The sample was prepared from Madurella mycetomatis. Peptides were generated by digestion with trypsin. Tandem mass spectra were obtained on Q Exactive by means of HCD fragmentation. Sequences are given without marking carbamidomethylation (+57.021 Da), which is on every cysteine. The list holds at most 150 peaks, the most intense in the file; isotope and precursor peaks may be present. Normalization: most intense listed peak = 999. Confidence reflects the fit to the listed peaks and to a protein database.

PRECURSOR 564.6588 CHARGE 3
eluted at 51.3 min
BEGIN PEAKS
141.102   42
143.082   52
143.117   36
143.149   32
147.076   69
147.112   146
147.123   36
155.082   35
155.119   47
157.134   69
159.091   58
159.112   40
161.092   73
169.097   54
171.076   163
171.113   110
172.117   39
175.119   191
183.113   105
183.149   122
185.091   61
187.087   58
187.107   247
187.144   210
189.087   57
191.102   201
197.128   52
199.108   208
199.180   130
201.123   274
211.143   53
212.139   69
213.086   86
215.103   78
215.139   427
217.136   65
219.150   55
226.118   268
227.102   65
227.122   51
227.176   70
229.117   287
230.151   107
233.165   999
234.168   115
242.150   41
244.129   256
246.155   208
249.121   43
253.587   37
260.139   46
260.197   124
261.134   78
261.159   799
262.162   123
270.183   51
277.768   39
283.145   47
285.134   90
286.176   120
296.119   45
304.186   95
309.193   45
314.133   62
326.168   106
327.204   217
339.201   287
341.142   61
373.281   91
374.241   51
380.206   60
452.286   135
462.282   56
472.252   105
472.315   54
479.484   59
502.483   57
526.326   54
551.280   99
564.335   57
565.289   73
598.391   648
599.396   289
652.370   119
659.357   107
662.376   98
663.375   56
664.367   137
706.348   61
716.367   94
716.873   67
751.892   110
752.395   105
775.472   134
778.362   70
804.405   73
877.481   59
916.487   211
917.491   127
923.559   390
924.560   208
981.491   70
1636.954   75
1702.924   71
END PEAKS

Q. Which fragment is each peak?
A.
y1+ 147.112
y2+ 260.197
y3+ 373.281
y3++ 187.144
y5+ 598.391
y8+ 923.559
y8++ 462.282
y9++ 526.326
b2+ 229.117
a2+ 201.123
y5+ isotope 599.396
y8+ isotope 924.560

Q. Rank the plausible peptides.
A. {"IDVDPTKPIDPQILK": "firm, 99%"}

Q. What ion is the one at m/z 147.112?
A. m/z: 147.112 | Ion: y1+ | Description: the last residue (K), charge 1+

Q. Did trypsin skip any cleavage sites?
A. None were missed.

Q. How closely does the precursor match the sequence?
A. A theoretical m/z of 564.6575 puts the error at +2.4 ppm.

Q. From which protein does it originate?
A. Manganese-transporting ATPase 1 (MMYC01_200580, A0A175VTZ2), residues 785 to 799.